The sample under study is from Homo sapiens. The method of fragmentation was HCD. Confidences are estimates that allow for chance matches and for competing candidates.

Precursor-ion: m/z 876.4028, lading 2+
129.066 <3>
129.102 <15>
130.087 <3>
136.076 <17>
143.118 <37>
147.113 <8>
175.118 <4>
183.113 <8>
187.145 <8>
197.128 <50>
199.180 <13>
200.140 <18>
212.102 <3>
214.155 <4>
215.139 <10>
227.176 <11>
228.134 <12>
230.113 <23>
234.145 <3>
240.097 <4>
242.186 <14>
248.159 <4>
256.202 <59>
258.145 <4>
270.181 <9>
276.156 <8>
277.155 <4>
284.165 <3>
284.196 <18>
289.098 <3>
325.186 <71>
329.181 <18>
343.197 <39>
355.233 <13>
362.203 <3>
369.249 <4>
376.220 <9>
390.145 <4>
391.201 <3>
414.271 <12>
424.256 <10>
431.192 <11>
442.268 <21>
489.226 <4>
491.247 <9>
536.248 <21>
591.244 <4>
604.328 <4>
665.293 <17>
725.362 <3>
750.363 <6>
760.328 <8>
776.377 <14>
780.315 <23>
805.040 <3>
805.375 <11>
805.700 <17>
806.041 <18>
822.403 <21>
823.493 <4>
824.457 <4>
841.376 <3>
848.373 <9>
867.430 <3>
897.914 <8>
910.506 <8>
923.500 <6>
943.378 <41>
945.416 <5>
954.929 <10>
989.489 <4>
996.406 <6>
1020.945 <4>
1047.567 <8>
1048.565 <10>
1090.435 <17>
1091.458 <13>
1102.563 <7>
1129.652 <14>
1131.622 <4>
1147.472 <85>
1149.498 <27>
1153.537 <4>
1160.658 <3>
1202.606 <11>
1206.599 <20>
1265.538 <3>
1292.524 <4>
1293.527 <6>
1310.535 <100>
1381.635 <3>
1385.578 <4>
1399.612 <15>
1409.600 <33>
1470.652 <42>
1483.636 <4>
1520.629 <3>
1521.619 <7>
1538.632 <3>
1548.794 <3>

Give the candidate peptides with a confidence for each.
ITQVYGFYDEC(+57.02)QTK
Probability correct: 0.99

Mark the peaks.
129.102 = y1-H2O; 130.087 = y1-NH3; 136.076 = Y immonium; 147.113 = y1; 187.145 = a2; 197.128 = b2-H2O; 200.140 = QV-CO internal; 212.102 = TQ-H2O internal; 215.139 = b2; 228.134 = QV internal; 230.113 = TQ internal; 248.159 = y2; 289.098 = C(+57.02)Q internal; 325.186 = b3-H2O; 329.181 = TQV internal; 343.197 = b3; 376.220 = y3; 390.145 = C(+57.02)QT internal; 414.271 = a4; 424.256 = b4-H2O; 442.268 = b4; 536.248 = y4; 665.293 = y5; 760.328 = y12-H2O++; 780.315 = y6; 943.378 = y7; 1090.435 = y8; 1147.472 = y9; 1292.524 = y10-H2O; 1293.527 = y10-H2O isotope; 1310.535 = y10; 1409.600 = y11; 1520.629 = y12-NH3